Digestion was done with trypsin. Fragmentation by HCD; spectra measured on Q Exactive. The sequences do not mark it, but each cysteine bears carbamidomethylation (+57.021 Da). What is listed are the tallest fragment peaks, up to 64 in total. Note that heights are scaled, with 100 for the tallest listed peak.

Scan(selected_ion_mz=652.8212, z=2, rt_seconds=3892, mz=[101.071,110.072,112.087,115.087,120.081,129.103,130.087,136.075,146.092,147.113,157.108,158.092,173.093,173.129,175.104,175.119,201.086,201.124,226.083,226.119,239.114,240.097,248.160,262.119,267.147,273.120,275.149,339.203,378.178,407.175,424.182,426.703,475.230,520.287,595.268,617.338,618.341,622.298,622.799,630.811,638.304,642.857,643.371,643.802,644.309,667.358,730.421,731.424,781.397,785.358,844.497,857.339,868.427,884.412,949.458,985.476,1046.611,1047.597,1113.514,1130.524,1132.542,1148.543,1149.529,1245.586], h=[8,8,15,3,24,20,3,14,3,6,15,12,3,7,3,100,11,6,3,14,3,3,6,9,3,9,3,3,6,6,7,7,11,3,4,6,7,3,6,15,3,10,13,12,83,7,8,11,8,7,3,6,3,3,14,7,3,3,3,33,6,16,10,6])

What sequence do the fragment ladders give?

For precursor m/z 652.8212 and charge 2+: neutral mass 1303.628 Da.

y ladder from the C-terminus, baseline water + proton = 19.018:
y1 175.119: +156.101 = R
y? 785.358: +610.239 = a gap (residues unknown)
y? 884.412: +99.054 = V
y? 985.476: +101.064 = T
y? 1148.543: +163.067 = Y
Final y -> MH+: 156.09 = R

b series read N-terminus first; origin at a proton (1.007):
b? 520.287: +519.280 = a gap (residues unknown)
b? 667.358: +147.071 = F
b? 781.397: +114.039 = N
b? 868.427: +87.030 = S
b? 1130.524: +262.097 = maybe D + F, or M + M; order not shown
Delta (MH+ - H2O - last b): 156.10 = R

Together the steps give RYTVFNS[262.097]R, with each open stretch written as its mass.

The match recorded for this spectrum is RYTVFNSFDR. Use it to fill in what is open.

- FD: calculated 262.095, observed 262.097
The peptide's calculated mass is 1303.631 Da.

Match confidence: 99%
Ions assigned: 112.087 Imm-R-NH3, 120.081 Imm-F, 136.075 Imm-Y, 157.108 y1-H2O, 158.092 y1-NH3, 173.129 TV-CO internal, 175.119 y1, 201.124 TV internal, 262.119 FN internal, 273.120 y2-NH3, 520.287 b4, 644.309 parent-NH3(2+), 667.358 b5, 781.397 b6, 785.358 y6, 868.427 b7, 884.412 y7, 985.476 y8, 1113.514 b9-NH3, 1130.524 b9, 1148.543 y9